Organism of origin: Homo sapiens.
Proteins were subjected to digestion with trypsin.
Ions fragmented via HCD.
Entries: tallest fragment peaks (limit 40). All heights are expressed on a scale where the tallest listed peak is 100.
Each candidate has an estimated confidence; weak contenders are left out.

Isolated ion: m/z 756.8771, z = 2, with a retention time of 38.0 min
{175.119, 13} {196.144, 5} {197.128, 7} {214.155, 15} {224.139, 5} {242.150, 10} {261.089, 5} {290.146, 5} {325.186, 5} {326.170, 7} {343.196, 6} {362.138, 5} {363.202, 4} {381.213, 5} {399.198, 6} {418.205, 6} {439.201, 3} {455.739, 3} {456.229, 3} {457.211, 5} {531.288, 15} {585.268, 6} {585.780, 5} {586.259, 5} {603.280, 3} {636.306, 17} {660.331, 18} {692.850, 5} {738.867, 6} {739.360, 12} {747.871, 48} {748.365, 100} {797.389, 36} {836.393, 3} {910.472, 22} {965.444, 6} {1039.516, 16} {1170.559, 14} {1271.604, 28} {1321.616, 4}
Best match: QLTMELHELQDR
ID confidence: 0.99
Other contenders: n/a
Modified residues: none | Molecular formula: C63H105N19O22S | Monoisotopic mass: 1511.7402 Da | Precursor mass error: -0.4 ppm | Matched intensity: 92% | From protein: Trafficking kinesin-binding protein 2 (TRAK2, O60296) | Residues: 321-332 | Species: Homo sapiens
Explained peaks:
  748.37 p-NH3 2+
  747.87 p-H2O 2+
  797.39 y6
  1271.60 y10
  910.47 y7
  660.33 y5
  636.31 y10 2+
  1039.52 y8
  214.16 a2
  531.29 y4
  1170.56 y9
  175.12 y1
  242.15 b2
  326.17 b3-NH3
  418.21 y3
  399.20 y6 2+
  343.20 b3
  965.44 b8-NH3
  585.27 b5-H2O
  224.14 b2-H2O
  586.26 b5-NH3
  457.21 b4-NH3
  692.85 y11 2+
  325.19 b3-H2O
  585.78 y9 2+
  261.09 int(ME)
  362.14 int(TME)
  290.15 y2
  1321.62 b11-NH3
  455.74 y7 2+
  456.23 b4-H2O
  836.39 b7-NH3
  603.28 b5